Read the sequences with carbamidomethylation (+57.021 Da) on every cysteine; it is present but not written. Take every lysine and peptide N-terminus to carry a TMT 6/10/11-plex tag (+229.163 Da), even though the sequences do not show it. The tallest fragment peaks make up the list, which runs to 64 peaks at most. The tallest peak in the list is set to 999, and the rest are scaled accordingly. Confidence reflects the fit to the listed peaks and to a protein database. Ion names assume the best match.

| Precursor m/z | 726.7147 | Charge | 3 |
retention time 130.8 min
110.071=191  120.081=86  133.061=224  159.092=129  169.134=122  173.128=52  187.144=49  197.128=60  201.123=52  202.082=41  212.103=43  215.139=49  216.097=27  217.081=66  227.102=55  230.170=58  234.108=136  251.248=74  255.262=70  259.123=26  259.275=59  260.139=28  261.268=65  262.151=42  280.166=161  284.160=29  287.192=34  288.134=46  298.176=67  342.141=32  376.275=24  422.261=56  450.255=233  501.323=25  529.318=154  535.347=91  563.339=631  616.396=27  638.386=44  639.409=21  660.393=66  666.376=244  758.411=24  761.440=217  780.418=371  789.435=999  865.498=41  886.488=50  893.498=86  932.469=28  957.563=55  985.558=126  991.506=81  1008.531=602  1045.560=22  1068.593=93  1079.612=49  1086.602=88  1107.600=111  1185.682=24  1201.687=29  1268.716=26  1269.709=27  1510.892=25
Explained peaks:
133.061 y1 +N
234.108 y2 +T
287.192 b1 +G
450.255 b2 +Y
563.339 b3 +L
660.393 b4 +P
789.435 b5 +E
886.488 b6 +P
985.558 b7 +V
1086.602 b8 +T
1185.682 b9 +V
216.097 y2-H2O
217.081 y2-NH3
1068.593 b8-H2O
1268.716 b10-H2O
422.261 a2
535.347 a3
761.440 a5
957.563 a7
169.134 PV-CO internal
173.128 VT-CO internal
187.144 TL-CO internal
197.128 PV internal
201.123 VT internal
202.082 NS internal
215.139 TL internal
227.102 PE internal
260.139 TW-CO internal
280.166 PVT-H2O internal
288.134 TW internal
298.176 PVT internal
159.092 imm. W
230.170 whole tag
1269.709 b10-H2O M+1
Peptide: GYLPEPVTVTWNSGTLTN - 99%
PTMs: only the fixed ones
Formula: C96[13C]4H153N22[15N]O31
Precursor error: +0.7 ppm
Explained intensity: 61%
Bonds covered: 11 of 17
Neutral mass: 2177.122 Da
Specificity: one end was not made by the enzyme
Residues whose order the peaks leave open: T10-L16

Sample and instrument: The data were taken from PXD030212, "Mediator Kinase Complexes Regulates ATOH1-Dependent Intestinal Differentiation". This one is from Mus musculus. Sample details: material: small intestinal organoids. The proteins had been digested by trypsin. Mass spectrometer used: Orbitrap Exploris 480.